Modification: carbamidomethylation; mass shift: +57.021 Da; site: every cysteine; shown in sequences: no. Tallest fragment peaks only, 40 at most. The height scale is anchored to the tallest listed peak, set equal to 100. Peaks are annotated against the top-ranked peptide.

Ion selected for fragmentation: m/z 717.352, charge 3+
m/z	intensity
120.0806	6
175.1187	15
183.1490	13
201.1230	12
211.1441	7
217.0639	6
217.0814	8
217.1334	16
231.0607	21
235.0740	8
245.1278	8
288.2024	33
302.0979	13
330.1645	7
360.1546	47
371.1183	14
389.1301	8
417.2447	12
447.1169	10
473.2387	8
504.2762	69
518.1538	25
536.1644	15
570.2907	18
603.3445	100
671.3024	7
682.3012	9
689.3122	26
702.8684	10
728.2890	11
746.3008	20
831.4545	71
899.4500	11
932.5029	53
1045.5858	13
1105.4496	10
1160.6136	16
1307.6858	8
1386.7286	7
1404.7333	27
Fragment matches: 120.0806 [imm. F]; 175.1187 [y1]; 183.1490 [internal PL-CO]; 211.1441 [internal PL]; 217.0639 [internal SM[Oxidation]-H2O]; 217.0814 [internal TD]; 217.1334 [internal PF-CO]; 231.0607 [b2]; 235.0740 [internal SM[Oxidation]]; 245.1278 [internal PF]; 288.2024 [y2]; 302.0979 [b3]; 330.1645 [internal DLT]; 360.1546 [internal PFD]; 371.1183 [b4-H2O]; 389.1301 [b4]; 417.2447 [y3]; 473.2387 [internal LPFD]; 504.2762 [y4]; 518.1538 [b5-H2O]; 536.1644 [b5]; 570.2907 [internal PLPFD]; 603.3445 [y5]; 682.3012 [b7-CH4SO]; 689.3122 [internal PFDLTD]; 702.8684 [y12++]; 728.2890 [b7-H2O]; 746.3008 [b7]; 831.4545 [y7]; 932.5029 [y8]; 1045.5858 [y9]; 1105.4496 [b10]; 1160.6136 [y10]; 1307.6858 [y11]; 1386.7286 [y12-H2O]; 1404.7333 [y12]
Top candidate: DDASM[Oxidation]PLPFDLTDIVSELR
ID confidence: 0.99
Calculated mass: 2149.0249 Da
Matched intensity: 95%
Cleavages seen: 15 of 18
Species: Homo sapiens
Measured neutral mass: 2149.034 Da
Stretches of unproven order: P6-L7, D13-I14

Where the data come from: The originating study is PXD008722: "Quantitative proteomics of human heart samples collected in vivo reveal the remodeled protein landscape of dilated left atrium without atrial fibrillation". Origin (species): Homo sapiens. Sample conditions: material: right atrium biopsy; clinical group: mitral valve regurgitation; fraction: 2. Digestion enzyme: trypsin. Recorded with HCD fragmentation (instrument: Q Exactive).